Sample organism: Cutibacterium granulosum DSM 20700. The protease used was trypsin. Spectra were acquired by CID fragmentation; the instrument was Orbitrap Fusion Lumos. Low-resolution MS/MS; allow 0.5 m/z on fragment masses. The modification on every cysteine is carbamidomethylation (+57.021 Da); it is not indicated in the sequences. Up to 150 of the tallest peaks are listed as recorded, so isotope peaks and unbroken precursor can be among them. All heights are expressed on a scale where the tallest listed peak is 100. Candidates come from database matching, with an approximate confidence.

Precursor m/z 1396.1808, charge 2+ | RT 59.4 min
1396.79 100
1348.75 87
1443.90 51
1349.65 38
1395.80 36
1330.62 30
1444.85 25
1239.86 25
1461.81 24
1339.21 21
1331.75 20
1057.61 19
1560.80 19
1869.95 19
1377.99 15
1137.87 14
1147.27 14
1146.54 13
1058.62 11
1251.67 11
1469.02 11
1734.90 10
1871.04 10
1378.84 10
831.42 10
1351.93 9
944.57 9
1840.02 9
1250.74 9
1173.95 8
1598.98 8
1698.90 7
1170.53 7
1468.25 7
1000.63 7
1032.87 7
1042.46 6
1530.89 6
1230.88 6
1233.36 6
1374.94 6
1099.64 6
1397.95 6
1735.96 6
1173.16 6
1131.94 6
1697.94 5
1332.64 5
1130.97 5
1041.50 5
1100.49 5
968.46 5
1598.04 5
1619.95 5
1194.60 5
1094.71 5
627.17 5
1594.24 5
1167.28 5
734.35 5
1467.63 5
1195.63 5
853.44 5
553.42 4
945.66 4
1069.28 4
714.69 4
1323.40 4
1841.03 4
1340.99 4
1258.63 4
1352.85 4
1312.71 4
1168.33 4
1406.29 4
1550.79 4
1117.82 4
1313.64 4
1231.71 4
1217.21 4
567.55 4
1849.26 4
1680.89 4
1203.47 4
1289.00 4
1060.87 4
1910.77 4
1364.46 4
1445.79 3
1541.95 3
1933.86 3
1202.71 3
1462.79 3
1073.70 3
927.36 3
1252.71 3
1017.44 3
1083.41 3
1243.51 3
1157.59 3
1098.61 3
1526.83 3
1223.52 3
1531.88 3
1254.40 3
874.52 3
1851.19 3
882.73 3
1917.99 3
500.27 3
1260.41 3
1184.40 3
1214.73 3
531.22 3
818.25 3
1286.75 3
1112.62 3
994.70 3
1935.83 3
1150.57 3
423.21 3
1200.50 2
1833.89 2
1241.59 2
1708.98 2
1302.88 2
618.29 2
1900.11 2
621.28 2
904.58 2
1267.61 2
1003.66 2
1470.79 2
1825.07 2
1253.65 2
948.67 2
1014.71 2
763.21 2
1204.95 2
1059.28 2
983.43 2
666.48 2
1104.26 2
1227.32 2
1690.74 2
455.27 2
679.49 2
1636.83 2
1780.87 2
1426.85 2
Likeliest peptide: DVVWPLPDATHVLPGHGGSTQMGYEK
Confidence: confident
Mods: none; Chemical formula: C125H187N33O38S; Theoretical neutral mass: 2790.3435 Da; Error: +1.3 ppm; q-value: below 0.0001; Observed mass: 2790.347 Da
Peak annotations:
m/z 1348.75: y13
m/z 1443.90: b13
m/z 1349.65: y13 isotope
m/z 1330.62: b12
m/z 1444.85: b13 isotope
m/z 1239.86: y23++
m/z 1461.81: y14
m/z 1331.75: b12 isotope
m/z 1057.61: y10
m/z 1560.80: y15
m/z 1869.95: y18
m/z 1137.87: y22-H2O++
m/z 1146.54: y22++
m/z 1058.62: y10 isotope
m/z 1251.67: y12
m/z 1734.90: b16
m/z 1871.04: y18 isotope
m/z 1000.63: y9
m/z 1735.96: b16 isotope
m/z 1697.94: y16
m/z 1598.04: b15
m/z 1194.60: y11
m/z 1094.71: b10
m/z 1195.63: y11 isotope
m/z 1312.71: b12-H2O
m/z 1313.64: b12-H2O isotope
m/z 1680.89: y16-NH3
m/z 1462.79: y14 isotope
m/z 1252.71: y12 isotope
m/z 1917.99: b19-H2O
m/z 500.27: b4
m/z 1302.88: a12
m/z 904.58: b8-H2O